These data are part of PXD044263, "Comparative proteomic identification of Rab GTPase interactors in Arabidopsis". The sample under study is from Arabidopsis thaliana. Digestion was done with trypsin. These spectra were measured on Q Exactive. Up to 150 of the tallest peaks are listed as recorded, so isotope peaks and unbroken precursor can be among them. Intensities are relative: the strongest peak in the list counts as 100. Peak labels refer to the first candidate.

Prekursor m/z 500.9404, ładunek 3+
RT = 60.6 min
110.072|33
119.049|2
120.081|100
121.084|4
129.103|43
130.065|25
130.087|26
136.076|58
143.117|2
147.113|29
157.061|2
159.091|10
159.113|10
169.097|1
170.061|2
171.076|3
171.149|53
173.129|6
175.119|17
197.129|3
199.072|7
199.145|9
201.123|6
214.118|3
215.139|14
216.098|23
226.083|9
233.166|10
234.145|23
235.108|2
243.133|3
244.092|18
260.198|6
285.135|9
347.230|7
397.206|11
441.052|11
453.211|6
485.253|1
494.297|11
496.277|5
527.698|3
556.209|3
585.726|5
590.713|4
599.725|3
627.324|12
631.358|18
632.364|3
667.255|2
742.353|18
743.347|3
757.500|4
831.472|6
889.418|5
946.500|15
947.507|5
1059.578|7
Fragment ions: 147.113 -> y1, 260.198 -> y2, 347.230 -> y3, 494.297 -> y4, 631.358 -> y5, 831.472 -> y7, 946.500 -> y8, 1059.578 -> y9, 199.145 -> b2, 129.103 -> y1-H2O, 130.087 -> y1-NH3, 171.149 -> a2, 173.129 -> int SI-CO, 201.123 -> int SI, 214.118 -> int VN, 215.139 -> int EL-CO, 216.098 -> int NE-CO, 226.083 -> int NE-H2O, 235.108 -> int FS, 243.133 -> int EL, 244.092 -> int NE, 285.135 -> int HF, 453.211 -> int DSIH, 485.253 -> int SIHF, 110.072 -> imm. H, 120.081 -> imm. F, 121.084 -> imm. F 13C, 632.364 -> y5 13C, 947.507 -> y8 13C
Proposed peptides:
* VVNELDSIHFSLK (0.99)
PTMs: none
Calculated monoisotopic mass: 1499.7984 Da
Error: +0.7 ppm
Backbone bonds with an ion: 9 of 12